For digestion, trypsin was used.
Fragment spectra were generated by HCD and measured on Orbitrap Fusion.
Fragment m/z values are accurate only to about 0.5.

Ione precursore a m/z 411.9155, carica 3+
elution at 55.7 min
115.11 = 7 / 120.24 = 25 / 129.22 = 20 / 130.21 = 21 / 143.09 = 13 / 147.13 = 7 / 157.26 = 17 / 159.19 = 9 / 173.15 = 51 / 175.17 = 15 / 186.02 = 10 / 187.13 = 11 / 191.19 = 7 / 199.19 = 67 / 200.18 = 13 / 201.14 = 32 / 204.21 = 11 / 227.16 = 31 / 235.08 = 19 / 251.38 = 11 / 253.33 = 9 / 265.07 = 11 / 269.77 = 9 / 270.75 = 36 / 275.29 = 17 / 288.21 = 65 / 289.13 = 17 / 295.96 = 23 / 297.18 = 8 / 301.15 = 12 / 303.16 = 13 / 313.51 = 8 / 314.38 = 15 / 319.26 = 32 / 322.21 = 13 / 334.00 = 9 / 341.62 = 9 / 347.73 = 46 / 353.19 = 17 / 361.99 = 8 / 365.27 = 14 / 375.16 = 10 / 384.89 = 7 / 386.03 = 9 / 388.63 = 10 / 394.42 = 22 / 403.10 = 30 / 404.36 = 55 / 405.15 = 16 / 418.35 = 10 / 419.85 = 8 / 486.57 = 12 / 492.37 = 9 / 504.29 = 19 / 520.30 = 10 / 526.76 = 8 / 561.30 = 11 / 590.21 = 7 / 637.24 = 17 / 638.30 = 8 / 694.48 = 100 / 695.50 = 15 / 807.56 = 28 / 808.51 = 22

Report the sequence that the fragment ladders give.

The precursor, m/z 411.9155 with charge state 3+, has neutral mass 1232.725 Da.

Take water plus a proton (19.018) as the start and read the y series from the C-terminus:
y1 175.17: +156.15 = R
y2 288.21: +113.04 = L/I
y3 403.10: +114.89 = D
y5 637.24: +234.14 = a gap (could be A + Y, or F + S, or H + P, or M(+15.99) + S, in either order)
y7 807.56: +170.32 = a gap (could be A + V, or G + L/I, in either order)
From the last y ion up to MH+: 426.17 = a gap (residues unknown)

The b series goes from the N-terminus, and its starting value is a proton (1.007):
b2 227.16: +226.15 = a gap (could be E + P, or L/I + L/I, in either order)
b3 314.38: +87.22 = S

From b 314.38, y 807.56 and the neutral mass: 112.80 = L/I

Putting the steps together: [226.15 Da]SL[170.32 Da][234.14 Da]DLR. This is not a full sequence. I and L are not distinguished.

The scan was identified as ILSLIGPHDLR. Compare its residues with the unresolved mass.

226.15 Da is IL, whose residues add up to 226.168.
170.32 Da is IG, whose residues add up to 170.106.
234.14 Da is PH, whose residues add up to 234.112.
Total: 1232.724 Da calculated, 1232.725 Da from the precursor.

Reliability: very high
Fragment ions:
y1 175.17
a2 199.19
b2 227.16
b5(2+) 270.75
y2 288.21
b3 314.38
y5(2+) 319.26
y6(2+) or b7(2+) 347.73
y3 403.10
y7(2+) 404.36
y9(2+) 504.29
y5 637.24
y5+i 638.30
b7 or y6 694.48
y7 807.56